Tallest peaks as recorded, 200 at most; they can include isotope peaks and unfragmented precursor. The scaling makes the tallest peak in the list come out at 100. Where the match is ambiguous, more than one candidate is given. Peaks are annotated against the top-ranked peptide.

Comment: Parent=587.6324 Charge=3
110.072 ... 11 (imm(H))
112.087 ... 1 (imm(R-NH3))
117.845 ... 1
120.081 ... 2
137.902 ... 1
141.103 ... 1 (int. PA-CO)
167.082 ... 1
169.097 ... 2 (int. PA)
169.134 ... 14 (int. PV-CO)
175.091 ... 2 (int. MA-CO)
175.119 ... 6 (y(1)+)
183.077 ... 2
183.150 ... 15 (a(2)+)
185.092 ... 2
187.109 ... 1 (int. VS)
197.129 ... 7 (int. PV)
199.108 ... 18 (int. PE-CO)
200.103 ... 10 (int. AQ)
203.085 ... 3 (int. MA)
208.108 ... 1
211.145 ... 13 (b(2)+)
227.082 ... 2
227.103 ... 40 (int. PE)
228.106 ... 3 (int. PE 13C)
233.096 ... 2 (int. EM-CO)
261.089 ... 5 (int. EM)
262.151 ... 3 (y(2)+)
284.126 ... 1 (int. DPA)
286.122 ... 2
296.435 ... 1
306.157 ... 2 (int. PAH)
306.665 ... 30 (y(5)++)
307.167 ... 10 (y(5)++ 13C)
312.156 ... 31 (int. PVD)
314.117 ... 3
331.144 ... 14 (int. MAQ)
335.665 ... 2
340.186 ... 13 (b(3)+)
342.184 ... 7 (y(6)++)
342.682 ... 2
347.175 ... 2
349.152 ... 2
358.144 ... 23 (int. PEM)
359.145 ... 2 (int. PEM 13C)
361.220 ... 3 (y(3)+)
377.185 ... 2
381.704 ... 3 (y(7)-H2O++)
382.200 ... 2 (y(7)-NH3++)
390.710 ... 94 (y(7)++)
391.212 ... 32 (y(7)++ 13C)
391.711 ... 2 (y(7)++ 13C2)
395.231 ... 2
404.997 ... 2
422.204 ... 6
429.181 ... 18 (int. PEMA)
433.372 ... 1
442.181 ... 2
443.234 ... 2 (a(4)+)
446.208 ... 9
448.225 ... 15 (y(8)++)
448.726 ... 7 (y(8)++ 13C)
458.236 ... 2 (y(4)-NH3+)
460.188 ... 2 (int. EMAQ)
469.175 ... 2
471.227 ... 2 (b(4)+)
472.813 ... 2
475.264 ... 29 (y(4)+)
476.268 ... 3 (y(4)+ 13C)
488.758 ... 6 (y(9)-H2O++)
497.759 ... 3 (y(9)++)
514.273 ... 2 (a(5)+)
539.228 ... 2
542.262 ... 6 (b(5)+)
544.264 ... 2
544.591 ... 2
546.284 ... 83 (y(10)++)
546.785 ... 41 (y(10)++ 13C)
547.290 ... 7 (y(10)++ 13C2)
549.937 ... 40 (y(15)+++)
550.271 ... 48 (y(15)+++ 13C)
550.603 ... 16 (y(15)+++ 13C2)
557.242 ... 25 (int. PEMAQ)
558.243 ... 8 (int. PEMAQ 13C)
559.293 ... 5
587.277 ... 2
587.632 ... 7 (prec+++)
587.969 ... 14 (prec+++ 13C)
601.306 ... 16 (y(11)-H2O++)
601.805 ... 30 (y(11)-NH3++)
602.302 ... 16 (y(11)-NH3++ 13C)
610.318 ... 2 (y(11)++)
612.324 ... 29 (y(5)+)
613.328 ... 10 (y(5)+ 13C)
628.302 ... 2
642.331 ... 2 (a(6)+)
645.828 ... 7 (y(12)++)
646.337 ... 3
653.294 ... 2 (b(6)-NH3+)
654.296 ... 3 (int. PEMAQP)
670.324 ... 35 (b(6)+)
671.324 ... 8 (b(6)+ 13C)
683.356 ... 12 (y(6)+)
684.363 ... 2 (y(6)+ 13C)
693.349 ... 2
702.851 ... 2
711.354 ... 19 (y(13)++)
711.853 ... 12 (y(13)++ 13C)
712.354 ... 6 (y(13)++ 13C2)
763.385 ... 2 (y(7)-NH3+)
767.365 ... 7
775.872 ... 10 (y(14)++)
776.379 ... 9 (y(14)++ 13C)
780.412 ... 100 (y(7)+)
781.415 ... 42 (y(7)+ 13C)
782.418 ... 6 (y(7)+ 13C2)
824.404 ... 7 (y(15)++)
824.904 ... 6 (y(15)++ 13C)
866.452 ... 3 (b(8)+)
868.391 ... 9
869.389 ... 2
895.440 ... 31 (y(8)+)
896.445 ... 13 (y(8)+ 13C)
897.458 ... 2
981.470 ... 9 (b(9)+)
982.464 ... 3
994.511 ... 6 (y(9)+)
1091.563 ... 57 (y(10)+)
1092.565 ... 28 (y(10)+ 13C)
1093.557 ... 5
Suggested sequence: LPEMAQPVDPAHNVSR (firm)
Modifications: none | Monoisotopic mass: 1759.8676 Da | Precursor mass error: +4.4 ppm | Protein: Angiopoietin-related protein 4 (ANGPTL4, Q9BY76) | Location: 165-180

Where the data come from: The sample was taken from Homo sapiens. The protease here was trypsin. Fragmentation: HCD.